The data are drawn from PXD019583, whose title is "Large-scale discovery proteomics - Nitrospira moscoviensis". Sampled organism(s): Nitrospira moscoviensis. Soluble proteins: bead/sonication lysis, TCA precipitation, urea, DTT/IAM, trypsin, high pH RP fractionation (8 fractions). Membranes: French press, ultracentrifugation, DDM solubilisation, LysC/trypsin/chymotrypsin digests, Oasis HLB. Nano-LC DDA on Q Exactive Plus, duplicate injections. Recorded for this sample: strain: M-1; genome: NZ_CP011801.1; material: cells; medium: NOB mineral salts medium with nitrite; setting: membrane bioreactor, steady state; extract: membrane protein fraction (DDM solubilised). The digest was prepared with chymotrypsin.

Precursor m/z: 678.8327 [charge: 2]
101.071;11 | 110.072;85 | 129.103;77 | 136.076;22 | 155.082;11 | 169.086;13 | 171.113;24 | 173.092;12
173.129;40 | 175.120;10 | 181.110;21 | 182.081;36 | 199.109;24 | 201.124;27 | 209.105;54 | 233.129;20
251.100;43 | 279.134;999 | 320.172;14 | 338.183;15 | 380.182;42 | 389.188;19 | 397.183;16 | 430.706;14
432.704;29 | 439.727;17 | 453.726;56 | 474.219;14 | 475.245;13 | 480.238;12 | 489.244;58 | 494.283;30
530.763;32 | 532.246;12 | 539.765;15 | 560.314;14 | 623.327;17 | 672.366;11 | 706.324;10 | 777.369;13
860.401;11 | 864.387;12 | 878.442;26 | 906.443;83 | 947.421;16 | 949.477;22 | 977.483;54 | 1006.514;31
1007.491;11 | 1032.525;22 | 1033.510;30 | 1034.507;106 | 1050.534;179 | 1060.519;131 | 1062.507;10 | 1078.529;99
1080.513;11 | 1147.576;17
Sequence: ISHREGPEATPY [high, 99%]
Mods: none | Formula: C59H89N17O20 | Theoretical neutral mass: 1355.6470 Da | Mass error: +2.8 ppm | Cleavages seen: 8 of 11 | Neutral mass: 1355.651 Da | Residues whose order the peaks leave open: I1-S2, G6-E8
Fragment annotation: 182.081 [y1] | 279.134 [y2] | 380.182 [y3] | 201.124 [b2] | 338.183 [b3] | 494.283 [b4] | 623.327 [b5] | 906.443 [b8] | 453.726 [b8^2] | 977.483 [b9] | 489.244 [b9^2] | 1078.529 [b10] | 539.765 [b10^2] | 320.172 [b3-H2O] | 480.238 [b9-H2O^2] | 1060.519 [b10-H2O] | 530.763 [b10-H2O^2] | 173.129 [a2] | 1050.534 [a10] | 155.082 [int(GP)] | 171.113 [int(TP-CO)] | 173.092 [int(AT)] | 199.109 [int(TP)] | 110.072 [imm H] | 136.076 [imm Y]